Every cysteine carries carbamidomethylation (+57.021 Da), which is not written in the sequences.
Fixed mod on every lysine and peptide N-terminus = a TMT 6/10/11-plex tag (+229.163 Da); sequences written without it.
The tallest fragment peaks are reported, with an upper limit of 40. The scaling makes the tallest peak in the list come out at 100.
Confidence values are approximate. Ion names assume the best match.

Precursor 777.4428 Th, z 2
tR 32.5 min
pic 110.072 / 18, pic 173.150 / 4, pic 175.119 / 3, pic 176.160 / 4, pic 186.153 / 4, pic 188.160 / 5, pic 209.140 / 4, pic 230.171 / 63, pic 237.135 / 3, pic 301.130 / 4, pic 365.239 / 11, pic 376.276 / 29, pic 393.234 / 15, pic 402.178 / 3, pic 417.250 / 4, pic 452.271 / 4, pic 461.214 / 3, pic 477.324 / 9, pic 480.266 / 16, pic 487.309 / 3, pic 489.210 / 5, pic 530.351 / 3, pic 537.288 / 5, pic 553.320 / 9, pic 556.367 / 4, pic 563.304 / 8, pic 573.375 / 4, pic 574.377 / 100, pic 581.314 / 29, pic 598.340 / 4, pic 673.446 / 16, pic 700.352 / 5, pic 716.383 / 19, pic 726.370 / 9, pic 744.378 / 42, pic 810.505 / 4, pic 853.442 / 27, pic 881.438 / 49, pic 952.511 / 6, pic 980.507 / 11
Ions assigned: {"110.072": "imm. H", "209.140": "internal HV-CO", "230.171": "tag ion", "237.135": "internal HV", "301.130": "internal YH", "365.239": "a1", "376.276": "y1", "393.234": "b1", "402.178": "internal TYH", "452.271": "a2", "477.324": "y2", "480.266": "b2", "489.210": "internal STYH", "553.320": "a3", "556.367": "y3-H2O", "563.304": "b3-H2O", "574.377": "y3", "581.314": "b3", "673.446": "y4", "716.383": "a4", "726.370": "b4-H2O", "744.378": "b4", "810.505": "y5", "853.442": "a5", "881.438": "b5", "952.511": "a6", "980.507": "b6"}
Match: YSTYHVPTK
ID confidence: firm
Mods: only the fixed ones | Theoretical neutral mass: 1552.8655 Da | Precursor error: +3.6 ppm | Share of listed intensity explained: 91% | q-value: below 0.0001 | Source protein: Titin (Ttn, A2ASS6) | Location: 33949-33957 | Neutral mass: 1552.871 Da

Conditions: The sample was taken from Mus musculus. Sample conditions: material: skeletal muscle. Digestion enzyme: trypsin. The mass spectrometer used for acquisition was Q Exactive HF.